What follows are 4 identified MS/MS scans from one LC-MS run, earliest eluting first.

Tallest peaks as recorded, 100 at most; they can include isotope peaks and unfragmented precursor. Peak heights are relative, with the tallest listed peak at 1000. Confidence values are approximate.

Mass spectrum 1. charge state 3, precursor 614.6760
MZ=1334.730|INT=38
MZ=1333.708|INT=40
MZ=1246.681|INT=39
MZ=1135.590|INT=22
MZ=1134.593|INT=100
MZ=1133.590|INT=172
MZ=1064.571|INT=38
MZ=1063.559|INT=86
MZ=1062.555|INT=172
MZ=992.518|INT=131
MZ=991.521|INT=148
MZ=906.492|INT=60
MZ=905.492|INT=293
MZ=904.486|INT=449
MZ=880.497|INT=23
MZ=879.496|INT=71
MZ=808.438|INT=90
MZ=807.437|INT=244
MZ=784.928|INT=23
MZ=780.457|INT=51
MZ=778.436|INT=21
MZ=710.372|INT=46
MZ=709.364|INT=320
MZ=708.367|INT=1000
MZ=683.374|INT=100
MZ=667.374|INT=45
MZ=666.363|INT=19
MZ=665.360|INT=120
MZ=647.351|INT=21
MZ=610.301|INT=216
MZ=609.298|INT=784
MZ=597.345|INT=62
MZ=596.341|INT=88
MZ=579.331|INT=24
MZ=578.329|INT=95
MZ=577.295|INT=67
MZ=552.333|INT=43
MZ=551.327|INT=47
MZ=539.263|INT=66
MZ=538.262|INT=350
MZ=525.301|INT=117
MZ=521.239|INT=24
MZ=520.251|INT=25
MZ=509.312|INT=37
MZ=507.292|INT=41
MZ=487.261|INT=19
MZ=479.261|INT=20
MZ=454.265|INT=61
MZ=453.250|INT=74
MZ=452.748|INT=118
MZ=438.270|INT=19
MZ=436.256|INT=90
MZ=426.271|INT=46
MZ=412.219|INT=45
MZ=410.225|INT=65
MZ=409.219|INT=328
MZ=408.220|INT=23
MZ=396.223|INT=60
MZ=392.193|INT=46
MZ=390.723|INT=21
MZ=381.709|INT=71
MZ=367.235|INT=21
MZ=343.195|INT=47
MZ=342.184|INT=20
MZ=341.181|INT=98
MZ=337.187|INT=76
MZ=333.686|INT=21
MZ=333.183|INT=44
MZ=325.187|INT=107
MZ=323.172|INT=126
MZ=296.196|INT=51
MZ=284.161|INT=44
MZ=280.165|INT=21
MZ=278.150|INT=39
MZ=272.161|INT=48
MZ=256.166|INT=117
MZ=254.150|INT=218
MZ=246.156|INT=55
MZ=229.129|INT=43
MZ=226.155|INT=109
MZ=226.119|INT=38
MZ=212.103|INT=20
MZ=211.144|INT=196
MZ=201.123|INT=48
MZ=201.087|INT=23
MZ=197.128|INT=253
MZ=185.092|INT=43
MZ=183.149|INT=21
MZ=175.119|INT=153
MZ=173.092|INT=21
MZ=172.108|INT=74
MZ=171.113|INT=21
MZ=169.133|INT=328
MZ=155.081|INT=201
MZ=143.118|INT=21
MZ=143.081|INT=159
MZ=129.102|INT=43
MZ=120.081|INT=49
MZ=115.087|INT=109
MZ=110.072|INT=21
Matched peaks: 175.119 -> y1 +R, 246.156 -> y2 +A, 409.219 -> y3 +Y, 538.262 -> y4 +E, 609.298 -> y5 +A, 708.367 -> y6 +V, 807.437 -> y7 +V, 904.486 -> y8 +P, 452.748 -> y8++, 991.521 -> y9 +S, 1062.555 -> y10 +A, 1133.590 -> y11 +A, 1246.681 -> y12 +L, 1333.708 -> y13 +S, 143.081 -> b2 +AA, 256.166 -> b3 +L, 509.312 -> b6 +PGV, 596.341 -> b7 +S, 780.457 -> b9 +LA, 229.129 -> y2-NH3, 392.193 -> y3-NH3, 520.251 -> y4-H2O, 521.239 -> y4-NH3, 487.261 -> y9-H2O++, 784.928 -> y16-H2O++, 578.329 -> b7-H2O, 115.087 -> a2, 143.118 -> int VA-CO, 155.081 -> int PG, 169.133 -> int PV-CO, 171.113 -> int VA, 173.092 -> int AE-CO, 183.149 -> int LP-CO, 185.092 -> int SP, 197.128 -> int PV, 201.087 -> int AE, 201.123 -> int SL, 211.144 -> int LP, 254.150 -> int PGV, 272.161 -> int SLA, 284.161 -> int SPV, 296.196 -> int PVV, 341.181 -> int PGVS, 343.195 -> int SLAA, 367.235 -> int LPGV, 454.265 -> int PGVSL, 525.301 -> int PGVSLA, 342.184 -> int PGVS iso1, 410.225 -> y3 iso1, 453.250 -> y8++ iso1, 539.263 -> y4 iso1, 579.331 -> b7-H2O iso1, 597.345 -> b7 iso1, 610.301 -> y5 iso1, 709.364 -> y6 iso1, 710.372 -> y6 iso2, 808.438 -> y7 iso1, 905.492 -> y8 iso1, 906.492 -> y8 iso2, 992.518 -> y9 iso1, 1063.559 -> y10 iso1, 1064.571 -> y10 iso2, 1134.593 -> y11 iso1, 1135.590 -> y11 iso2
Putative peptide: AALPGVSLAASPVVAEYAR, firm, 99%
Mass error: +0.8 ppm; Protein match: Lck-interacting transmembrane adapter 1 (LIME1, Q9H400); Residues: 151-169

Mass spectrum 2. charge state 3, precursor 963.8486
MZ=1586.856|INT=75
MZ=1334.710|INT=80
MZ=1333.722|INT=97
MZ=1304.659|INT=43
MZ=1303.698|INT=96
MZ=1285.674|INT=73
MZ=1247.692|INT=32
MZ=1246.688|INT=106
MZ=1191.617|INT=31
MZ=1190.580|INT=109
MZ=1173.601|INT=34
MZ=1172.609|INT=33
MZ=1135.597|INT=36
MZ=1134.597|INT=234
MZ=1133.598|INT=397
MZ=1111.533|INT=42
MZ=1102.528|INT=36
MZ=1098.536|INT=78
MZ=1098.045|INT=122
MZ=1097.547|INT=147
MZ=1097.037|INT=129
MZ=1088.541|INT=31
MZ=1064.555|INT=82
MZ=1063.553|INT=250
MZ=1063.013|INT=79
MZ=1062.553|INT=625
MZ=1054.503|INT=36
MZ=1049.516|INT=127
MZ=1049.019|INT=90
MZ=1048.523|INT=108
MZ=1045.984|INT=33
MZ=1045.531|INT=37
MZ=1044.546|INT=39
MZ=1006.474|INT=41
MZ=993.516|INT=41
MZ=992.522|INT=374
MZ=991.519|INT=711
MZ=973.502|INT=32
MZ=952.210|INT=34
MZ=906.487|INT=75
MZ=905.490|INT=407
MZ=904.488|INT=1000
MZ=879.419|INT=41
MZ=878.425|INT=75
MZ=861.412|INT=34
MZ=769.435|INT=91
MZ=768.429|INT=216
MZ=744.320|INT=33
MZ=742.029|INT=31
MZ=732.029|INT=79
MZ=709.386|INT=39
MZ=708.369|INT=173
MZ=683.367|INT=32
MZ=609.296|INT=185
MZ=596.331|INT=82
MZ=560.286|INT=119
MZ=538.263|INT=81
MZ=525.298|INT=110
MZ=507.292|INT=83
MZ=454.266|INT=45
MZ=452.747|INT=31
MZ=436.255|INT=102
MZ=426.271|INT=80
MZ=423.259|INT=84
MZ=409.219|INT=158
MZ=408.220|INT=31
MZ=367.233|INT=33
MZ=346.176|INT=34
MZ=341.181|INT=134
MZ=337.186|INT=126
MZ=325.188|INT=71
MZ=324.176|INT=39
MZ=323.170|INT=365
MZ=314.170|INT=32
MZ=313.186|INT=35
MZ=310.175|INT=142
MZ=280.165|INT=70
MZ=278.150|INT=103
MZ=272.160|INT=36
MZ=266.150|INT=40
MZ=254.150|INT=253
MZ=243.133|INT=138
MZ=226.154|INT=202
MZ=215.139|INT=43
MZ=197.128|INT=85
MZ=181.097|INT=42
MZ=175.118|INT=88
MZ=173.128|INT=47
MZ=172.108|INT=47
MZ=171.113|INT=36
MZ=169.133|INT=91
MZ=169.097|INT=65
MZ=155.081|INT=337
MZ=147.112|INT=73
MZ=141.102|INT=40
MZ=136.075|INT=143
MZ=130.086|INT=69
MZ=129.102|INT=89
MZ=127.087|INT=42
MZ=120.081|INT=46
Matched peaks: 175.118 -> y1 +R, 409.219 -> y3 +YA, 538.263 -> y4 +E, 609.296 -> y5 +A, 708.369 -> y6 +V, 904.488 -> y8 +PV, 452.747 -> y8++, 991.519 -> y9 +S, 1062.553 -> y10 +A, 1133.598 -> y11 +A, 1246.688 -> y12 +L, 1333.722 -> y13 +S, 1586.856 -> y16 +PGV, 243.133 -> b2 +LE, 314.170 -> b3 +A, 878.425 -> b8, 1048.523 -> b10 +GL, 1303.698 -> b13 +AAL, 346.176 -> y6-NH3++, 973.502 -> y9-H2O, 1044.546 -> y10-H2O, 1045.531 -> y10-NH3, 861.412 -> b8-NH3, 1102.528 -> b11-NH3, 1172.609 -> b12-H2O, 1285.674 -> b13-H2O, 215.139 -> a2, 127.087 -> int PG-CO, 155.081 -> int PG, 169.133 -> int PV-CO, 171.113 -> int GL, 197.128 -> int PV, 254.150 -> int PGV, 272.160 -> int SLA, 313.186 -> int GLAA, 341.181 -> int PGVS, 367.233 -> int LPGV, 454.266 -> int PGVSL, 136.075 -> immonium Y, 905.490 -> y8 iso1, 906.487 -> y8 iso2, 992.522 -> y9 iso1, 1063.553 -> y10 iso1, 1064.555 -> y10 iso2, 1134.597 -> y11 iso1, 1135.597 -> y11 iso2, 1247.692 -> y12 iso1
Putative peptide: LEATYSNVGLAALPGVSLAASPVVAEYAR, firm, 99%
Mass error: -1.5 ppm; Protein match: Lck-interacting transmembrane adapter 1 (LIME1, Q9H400); Residues: 141-169

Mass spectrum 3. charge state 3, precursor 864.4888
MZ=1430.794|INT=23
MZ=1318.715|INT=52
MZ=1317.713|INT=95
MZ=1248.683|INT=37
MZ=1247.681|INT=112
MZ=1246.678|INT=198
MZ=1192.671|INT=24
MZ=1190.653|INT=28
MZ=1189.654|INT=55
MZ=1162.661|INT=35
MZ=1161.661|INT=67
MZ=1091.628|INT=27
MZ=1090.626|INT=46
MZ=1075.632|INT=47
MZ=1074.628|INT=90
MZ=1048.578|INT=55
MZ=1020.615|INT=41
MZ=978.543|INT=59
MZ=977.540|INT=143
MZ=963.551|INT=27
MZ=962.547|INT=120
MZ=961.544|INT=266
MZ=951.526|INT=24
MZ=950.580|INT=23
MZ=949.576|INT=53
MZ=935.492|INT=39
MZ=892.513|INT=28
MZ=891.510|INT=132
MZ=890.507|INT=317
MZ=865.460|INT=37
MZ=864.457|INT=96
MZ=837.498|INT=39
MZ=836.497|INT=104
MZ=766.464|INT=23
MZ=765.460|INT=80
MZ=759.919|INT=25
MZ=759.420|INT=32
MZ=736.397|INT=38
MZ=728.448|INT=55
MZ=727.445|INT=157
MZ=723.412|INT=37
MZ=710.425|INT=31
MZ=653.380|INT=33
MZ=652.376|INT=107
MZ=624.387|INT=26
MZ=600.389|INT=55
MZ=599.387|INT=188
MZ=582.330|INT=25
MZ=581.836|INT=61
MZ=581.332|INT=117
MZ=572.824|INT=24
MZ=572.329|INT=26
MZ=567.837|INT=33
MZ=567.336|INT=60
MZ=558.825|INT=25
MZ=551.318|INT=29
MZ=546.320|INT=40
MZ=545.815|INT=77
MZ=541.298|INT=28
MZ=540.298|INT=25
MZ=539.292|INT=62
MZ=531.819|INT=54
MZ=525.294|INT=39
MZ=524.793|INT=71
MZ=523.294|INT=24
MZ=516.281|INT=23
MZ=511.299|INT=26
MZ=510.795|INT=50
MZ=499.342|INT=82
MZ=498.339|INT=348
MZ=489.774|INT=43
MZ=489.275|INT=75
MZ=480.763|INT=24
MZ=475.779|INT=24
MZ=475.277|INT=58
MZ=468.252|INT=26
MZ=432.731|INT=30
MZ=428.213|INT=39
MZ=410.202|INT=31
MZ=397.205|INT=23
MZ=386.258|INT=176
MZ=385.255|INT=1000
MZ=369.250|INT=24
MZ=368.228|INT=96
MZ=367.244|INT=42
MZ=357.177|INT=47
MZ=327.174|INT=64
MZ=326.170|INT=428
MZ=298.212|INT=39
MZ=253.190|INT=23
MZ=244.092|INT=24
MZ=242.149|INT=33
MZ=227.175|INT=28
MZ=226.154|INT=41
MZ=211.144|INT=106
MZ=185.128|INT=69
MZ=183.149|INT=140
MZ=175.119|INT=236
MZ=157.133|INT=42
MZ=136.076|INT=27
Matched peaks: 175.119 -> y1 +R, 385.255 -> y3 +PL, 498.339 -> y4 +L, 599.387 -> y5 +T, 727.445 -> y6 +Q, 890.507 -> y7 +Y, 961.544 -> y8 +A, 1074.628 -> y9 +L, 1189.654 -> y10 +D, 1246.678 -> y11 +G, 1317.713 -> y12 +A, 1430.794 -> y13 +L, 211.144 -> b2 +PL, 326.170 -> b3 +D, 551.318 -> b5 +PK, 736.397 -> b7 +GQ, 432.731 -> b9++ +GA, 977.540 -> b10 +I, 489.275 -> b10++, 1090.626 -> b11 +L, 545.815 -> b11++, 1161.661 -> b12 +A, 581.332 -> b12++, 759.420 -> b16++, 367.244 -> y3-H2O, 368.228 -> y3-NH3, 710.425 -> y6-NH3, 480.763 -> b10-NH3++, 572.329 -> b12-H2O++, 183.149 -> a2, 157.133 -> int AI-CO, 185.128 -> int AI, 226.154 -> int PK, 227.175 -> int IL, 242.149 -> int GAI, 244.092 -> int AGD, 298.212 -> int AIL, 357.177 -> int LAGD, 369.250 -> int AILA, 468.252 -> int PKGQG, 539.292 -> int PKGQGA, 136.076 -> immonium Y, 327.174 -> b3 iso1, 386.258 -> y3 iso1, 489.774 -> b10++ iso1, 499.342 -> y4 iso1, 540.298 -> int PKGQGA iso1, 546.320 -> b11++ iso1, 581.836 -> b12++ iso1, 600.389 -> y5 iso1, 728.448 -> y6 iso1, 759.919 -> b16++ iso1, 891.510 -> y7 iso1, 892.513 -> y7 iso2, 962.547 -> y8 iso1, 963.551 -> y8 iso2, 978.543 -> b10 iso1, 1075.632 -> y9 iso1, 1091.628 -> b11 iso1, 1162.661 -> b12 iso1, 1190.653 -> y10 iso1, 1247.681 -> y11 iso1, 1248.683 -> y11 iso2, 1318.715 -> y12 iso1
Putative peptide: PLDPKGQGAILALAGDLAYQTLPLR, firm, 99%
Mass error: -1.4 ppm; Protein match: Lck-interacting transmembrane adapter 1 (LIME1, Q9H400); Residues: 217-241

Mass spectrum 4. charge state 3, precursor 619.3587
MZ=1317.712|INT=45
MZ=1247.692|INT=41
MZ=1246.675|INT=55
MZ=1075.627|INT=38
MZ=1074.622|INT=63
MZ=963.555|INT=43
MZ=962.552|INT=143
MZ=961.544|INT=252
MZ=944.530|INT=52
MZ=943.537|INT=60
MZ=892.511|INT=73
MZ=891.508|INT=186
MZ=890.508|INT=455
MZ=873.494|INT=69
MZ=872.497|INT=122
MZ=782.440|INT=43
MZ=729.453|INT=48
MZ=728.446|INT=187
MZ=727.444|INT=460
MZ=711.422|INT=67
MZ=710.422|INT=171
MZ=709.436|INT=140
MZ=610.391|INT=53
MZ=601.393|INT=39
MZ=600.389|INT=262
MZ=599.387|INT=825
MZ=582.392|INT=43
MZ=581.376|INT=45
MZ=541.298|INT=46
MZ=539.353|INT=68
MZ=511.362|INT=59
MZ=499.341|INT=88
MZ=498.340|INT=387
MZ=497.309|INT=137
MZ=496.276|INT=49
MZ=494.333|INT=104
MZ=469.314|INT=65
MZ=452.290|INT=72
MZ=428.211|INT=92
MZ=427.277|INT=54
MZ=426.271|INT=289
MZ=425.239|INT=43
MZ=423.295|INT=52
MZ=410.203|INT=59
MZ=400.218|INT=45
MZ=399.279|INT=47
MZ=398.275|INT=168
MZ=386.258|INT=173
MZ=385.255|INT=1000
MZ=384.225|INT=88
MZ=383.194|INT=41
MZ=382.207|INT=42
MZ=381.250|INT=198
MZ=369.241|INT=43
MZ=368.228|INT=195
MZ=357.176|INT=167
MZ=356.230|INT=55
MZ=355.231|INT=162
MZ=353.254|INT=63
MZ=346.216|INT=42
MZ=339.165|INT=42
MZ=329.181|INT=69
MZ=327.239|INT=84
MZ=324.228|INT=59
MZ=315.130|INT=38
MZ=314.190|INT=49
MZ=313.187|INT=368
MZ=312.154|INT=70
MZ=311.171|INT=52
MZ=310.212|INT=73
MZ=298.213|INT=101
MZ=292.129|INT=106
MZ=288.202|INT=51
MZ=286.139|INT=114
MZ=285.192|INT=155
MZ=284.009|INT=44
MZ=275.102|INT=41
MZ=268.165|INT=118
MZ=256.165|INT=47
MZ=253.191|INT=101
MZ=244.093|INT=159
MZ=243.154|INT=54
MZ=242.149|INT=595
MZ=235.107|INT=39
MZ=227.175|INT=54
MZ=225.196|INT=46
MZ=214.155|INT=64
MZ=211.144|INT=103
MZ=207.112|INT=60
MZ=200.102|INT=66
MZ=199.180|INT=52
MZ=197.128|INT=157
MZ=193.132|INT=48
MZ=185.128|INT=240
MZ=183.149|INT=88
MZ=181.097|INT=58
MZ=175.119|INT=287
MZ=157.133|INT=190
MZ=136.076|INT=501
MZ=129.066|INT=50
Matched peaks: 175.119 -> y1 +R, 288.202 -> y2 +L, 385.255 -> y3 +P, 193.132 -> y3++, 498.340 -> y4 +L, 599.387 -> y5 +T, 727.444 -> y6 +Q, 890.508 -> y7 +Y, 961.544 -> y8 +A, 1074.622 -> y9 +L, 1246.675 -> y11 +GD, 1317.712 -> y12 +A, 129.066 -> b2 +GA, 242.149 -> b3 +I, 355.231 -> b4 +L, 426.271 -> b5 +A, 539.353 -> b6 +L, 610.391 -> b7 +A, 782.440 -> b9 +GD, 368.228 -> y3-NH3, 581.376 -> y5-H2O, 709.436 -> y6-H2O, 710.422 -> y6-NH3, 872.497 -> y7-H2O, 943.537 -> y8-H2O, 214.155 -> a3, 327.239 -> a4, 398.275 -> a5, 511.362 -> a6, 582.392 -> a7, 157.133 -> int AI-CO, 183.149 -> int LP-CO, 185.128 -> int AI, 199.180 -> int IL-CO, 207.112 -> int AY-CO, 211.144 -> int LP, 227.175 -> int IL, 235.107 -> int AY, 244.093 -> int AGD, 256.165 -> int ALA, 286.139 -> int GDL, 292.129 -> int YQ, 298.213 -> int AIL, 313.187 -> int ALAG, 324.228 -> int LPL, 357.176 -> int LAGD, 136.076 -> immonium Y, 243.154 -> b3 iso1, 314.190 -> int ALAG iso1, 386.258 -> y3 iso1, 399.279 -> a5 iso1, 427.277 -> b5 iso1, 499.341 -> y4 iso1, 600.389 -> y5 iso1, 601.393 -> y5 iso2, 711.422 -> y6-NH3 iso1, 728.446 -> y6 iso1, 729.453 -> y6 iso2, 873.494 -> y7-H2O iso1, 891.508 -> y7 iso1, 892.511 -> y7 iso2, 962.552 -> y8 iso1, 963.555 -> y8 iso2, 1075.627 -> y9 iso1
Putative peptide: GAILALAGDLAYQTLPLR, firm, 99%
Mass error: -1.3 ppm; Protein match: Lck-interacting transmembrane adapter 1 (LIME1, Q9H400); Residues: 224-241

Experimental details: Biological source: Homo sapiens. Acquired with HCD fragmentation.